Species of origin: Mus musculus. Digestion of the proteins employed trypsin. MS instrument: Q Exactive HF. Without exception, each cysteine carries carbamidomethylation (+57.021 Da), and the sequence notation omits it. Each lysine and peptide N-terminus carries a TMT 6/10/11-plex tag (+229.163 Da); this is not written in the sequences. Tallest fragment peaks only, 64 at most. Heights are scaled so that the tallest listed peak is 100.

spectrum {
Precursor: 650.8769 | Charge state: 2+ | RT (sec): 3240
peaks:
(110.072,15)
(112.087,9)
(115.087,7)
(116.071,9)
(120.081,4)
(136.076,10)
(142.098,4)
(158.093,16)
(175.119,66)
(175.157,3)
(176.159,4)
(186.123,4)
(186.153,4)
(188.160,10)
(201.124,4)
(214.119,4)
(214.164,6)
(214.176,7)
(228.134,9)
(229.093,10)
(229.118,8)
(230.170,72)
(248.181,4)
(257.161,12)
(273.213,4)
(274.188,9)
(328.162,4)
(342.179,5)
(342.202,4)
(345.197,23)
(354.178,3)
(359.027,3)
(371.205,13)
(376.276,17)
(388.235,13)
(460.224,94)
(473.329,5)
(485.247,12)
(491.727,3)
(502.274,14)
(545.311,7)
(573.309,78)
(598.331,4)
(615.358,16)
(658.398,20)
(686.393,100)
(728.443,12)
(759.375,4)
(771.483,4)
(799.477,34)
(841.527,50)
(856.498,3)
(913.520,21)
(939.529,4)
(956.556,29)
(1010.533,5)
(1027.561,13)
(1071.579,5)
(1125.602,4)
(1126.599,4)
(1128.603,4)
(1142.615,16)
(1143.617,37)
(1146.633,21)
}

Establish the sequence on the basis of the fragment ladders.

Precursor record: m/z 650.8769 | charge 2+ | neutral mass 1299.739 Da.

Beginning at water plus a proton (19.018), read the y ions from the C-terminus:
y1 175.119: +156.101 = R
y2 274.188: +99.069 = V
y3 388.235: +114.047 = N
y4 502.274: +114.039 = N
y5 615.358: +113.084 = L/I
y6 728.443: +113.085 = L/I
y7 841.527: +113.084 = L/I
y8 956.556: +115.029 = D
Remainder from the last y ion to MH+: 344.19 = D with the terminal +229.16

Stepping through the b ions from the N-terminus, beginning from a proton (1.007):
b1 345.197: +344.190 = D with the terminal +229.16
b2 460.224: +115.027 = D
b3 573.309: +113.085 = L/I
b4 686.393: +113.084 = L/I
b5 799.477: +113.084 = L/I
b6 913.520: +114.043 = N
b7 1027.561: +114.041 = N
From the last b ion to the whole peptide (MH+ - H2O): 255.17 = a gap that could be R + V

The matching sequence is DDLLLNNVR, which has a calculated mass of 1299.735 Da. The mass differences alone cannot distinguish L from I.

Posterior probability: 99%
Peak annotations: y1 at 175.119, y2 at 274.188, y3 at 388.235, y4 at 502.274, y5 at 615.358, y6 at 728.443, y7 at 841.527, y8 at 956.556, b1 at 345.197, b2 at 460.224, b3 at 573.309, b4 at 686.393, b5 at 799.477, b6 at 913.520, b7 at 1027.561, y1-NH3 at 158.093, y2-NH3 at 257.161, y3-NH3 at 371.205, y4-NH3 at 485.247, y5-NH3 at 598.331, y8-NH3 at 939.529, b7-NH3 at 1010.533, a3 at 545.311, a4 at 658.398, a5 at 771.483, internal NV-CO at 186.123, internal DL-CO at 201.124, internal NV at 214.119, internal LN at 228.134, internal NN at 229.093, internal DL at 229.118, internal NNV at 328.162, internal LNN at 342.179, internal DLL at 342.202, R-NH3 immonium at 112.087, cleaved tag at 230.170